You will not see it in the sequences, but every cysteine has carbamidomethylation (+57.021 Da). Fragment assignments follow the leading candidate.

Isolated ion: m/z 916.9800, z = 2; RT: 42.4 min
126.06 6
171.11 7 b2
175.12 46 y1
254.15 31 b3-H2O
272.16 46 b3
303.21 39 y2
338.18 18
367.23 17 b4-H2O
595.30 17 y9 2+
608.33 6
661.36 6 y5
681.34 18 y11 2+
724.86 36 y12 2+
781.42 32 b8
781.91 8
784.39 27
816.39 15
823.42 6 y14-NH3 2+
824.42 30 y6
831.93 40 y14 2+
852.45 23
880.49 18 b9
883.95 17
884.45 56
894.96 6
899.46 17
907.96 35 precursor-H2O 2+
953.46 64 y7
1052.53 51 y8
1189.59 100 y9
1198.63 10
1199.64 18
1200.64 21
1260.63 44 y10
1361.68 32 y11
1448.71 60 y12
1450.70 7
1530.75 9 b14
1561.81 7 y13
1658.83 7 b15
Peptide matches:
- GITISTAHVEYQTEKR - secure
Chemical formula: C79H129N23O27 | Theoretical neutral mass: 1831.9428 Da | Precursor mass error: +1.4 ppm | Bonds covered: 12 of 15 | Order taken from the database: G1-I2, Q12-E14

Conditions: The proteins were cleaved with trypsin.